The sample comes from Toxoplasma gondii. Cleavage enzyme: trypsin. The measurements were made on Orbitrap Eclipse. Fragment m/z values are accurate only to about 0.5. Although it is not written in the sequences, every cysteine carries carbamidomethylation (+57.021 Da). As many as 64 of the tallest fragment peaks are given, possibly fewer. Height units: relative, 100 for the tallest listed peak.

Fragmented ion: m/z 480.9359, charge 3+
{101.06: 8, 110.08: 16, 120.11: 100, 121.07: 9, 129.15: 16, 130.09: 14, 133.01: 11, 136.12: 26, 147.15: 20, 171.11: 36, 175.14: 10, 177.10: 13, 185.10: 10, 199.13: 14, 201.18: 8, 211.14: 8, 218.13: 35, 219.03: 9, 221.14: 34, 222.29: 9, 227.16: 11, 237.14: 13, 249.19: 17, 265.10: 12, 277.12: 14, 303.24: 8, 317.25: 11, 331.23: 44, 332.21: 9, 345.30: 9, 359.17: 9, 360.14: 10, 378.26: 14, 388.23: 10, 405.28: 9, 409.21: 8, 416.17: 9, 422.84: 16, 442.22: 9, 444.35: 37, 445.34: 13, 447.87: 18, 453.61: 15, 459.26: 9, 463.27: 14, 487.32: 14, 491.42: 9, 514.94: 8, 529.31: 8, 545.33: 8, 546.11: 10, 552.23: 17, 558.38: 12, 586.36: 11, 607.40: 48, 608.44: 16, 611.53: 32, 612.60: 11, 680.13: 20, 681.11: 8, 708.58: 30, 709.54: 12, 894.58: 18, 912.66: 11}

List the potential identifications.
* VVCGLGFTYLLAK (confidence 0.99)

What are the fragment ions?
120.11 = imm(F); 129.15 = y1-H2O; 136.12 = imm(Y); 147.15 = y1; 171.11 = a2; 199.13 = b2; 201.18 = y2-NH3; 218.13 = y2; 331.23 = y3; 359.17 = b3; 388.23 = a4; 416.17 = b4; 444.35 = y4; 445.34 = y4 iso1; 529.31 = b5; 586.36 = b6; 607.40 = y5; 608.44 = y5 iso1; 708.58 = y6; 709.54 = y6 iso1; 912.66 = y8

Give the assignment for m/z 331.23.
The ion observed at m/z 331.23 is y3. It represents the last 3 residues (LAK), charge 1+.

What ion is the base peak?
The ion imm(F) gives the peak at m/z 120.11; it corresponds to the immonium ion of phenylalanine.